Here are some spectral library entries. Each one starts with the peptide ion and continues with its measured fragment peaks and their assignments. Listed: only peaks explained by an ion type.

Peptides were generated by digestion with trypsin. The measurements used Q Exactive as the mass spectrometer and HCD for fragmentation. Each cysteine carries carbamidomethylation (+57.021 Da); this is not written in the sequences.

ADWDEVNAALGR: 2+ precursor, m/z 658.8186
    "158.093","5" "y1-17"
    "159.077","8" "a2"
    "159.092","100" "imm. W"
    "175.119","15" "y1"
    "186.088","5" "internal NA"
    "187.072","7" "b2"
    "215.114","7" "y2-17"
    "232.141","17" "y2"
    "242.150","4" "internal ALG"
    "245.077","7" "internal DE"
    "257.125","6" "internal NAA"
    "274.119","10" "internal DW-28"
    "302.114","24" "internal DW"
    "328.199","5" "y3-17"
    "345.225","11" "y3"
    "416.262","18" "y4"
    "417.141","4" "internal DWD"
    "431.160","7" "internal WDE"
    "487.300","17" "y5"
    "488.180","6" "b4"
    "584.317","5" "y6-17"
    "601.342","56" "y6"
    "700.411","40" "y7"
    "811.448","6" "y8-18"
    "829.454","42" "y8"
    "944.480","51" "y9"
    "1130.561","7" "y10"
Assignment confidence: confident, 99%

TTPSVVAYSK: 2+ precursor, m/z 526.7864
    "74.061","21" "a1"
    "84.082","37" "imm. K-17"
    "129.103","100" "y1-18"
    "130.087","90" "y1-17"
    "136.076","52" "imm. Y"
    "147.113","43" "y1"
    "175.108","79" "a2"
    "185.092","33" "b2-18"
    "203.103","23" "b2"
    "216.135","11" "y2-18"
    "234.145","32" "y2"
    "284.161","25" "y5^2"
    "286.176","10" "internal SVV"
    "357.214","11" "internal SVVA"
    "383.230","13" "internal PSVV"
    "397.207","26" "y3"
    "425.736","23" "y8^2"
    "454.267","16" "internal PSVVA"
    "468.246","38" "y4"
    "567.315","20" "y5"
    "666.383","20" "y6"
    "753.417","50" "y7"
    "850.466","19" "y8"
Assignment confidence: confident, 99%

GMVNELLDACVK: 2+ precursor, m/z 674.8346
    "102.056","21" "imm. E"
    "104.053","15" "imm. M"
    "129.103","100" "y1-18"
    "130.087","30" "y1-17"
    "133.043","19" "imm. C(cam)"
    "147.113","45" "y1"
    "161.075","40" "a2"
    "189.069","44" "b2"
    "246.181","12" "y2"
    "288.135","16" "b3"
    "300.156","11" "internal LDA"
    "347.102","12" "internal DAC"
    "357.177","11" "internal NEL"
    "406.213","26" "y3"
    "477.250","39" "y4"
    "592.277","37" "y5"
    "705.362","44" "y6"
    "818.446","26" "y7"
    "1061.538","18" "y9"
Assignment confidence: confident, 99%

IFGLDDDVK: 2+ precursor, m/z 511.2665
    "72.082","14" "imm. V"
    "84.082","11" "imm. K-17"
    "86.097","100" "imm. L/I"
    "88.040","2" "imm. D"
    "120.081","42" "imm. F"
    "129.103","17" "y1-18"
    "130.087","7" "y1-17"
    "143.118","4" "internal GL-28"
    "147.113","10" "y1"
    "171.113","3" "internal GL"
    "201.124","4" "internal LD-28"
    "205.098","2" "internal FG"
    "229.119","3" "internal LD"
    "233.165","15" "a2"
    "246.182","8" "y2"
    "261.160","3" "b2"
    "286.140","2" "internal GLD"
    "318.181","2" "b3"
    "346.089","3" "internal DDD"
    "476.236","2" "y4"
    "591.263","2" "y5"
    "761.369","9" "y7"
    "908.435","3" "y8"
Assignment confidence: confident, 99%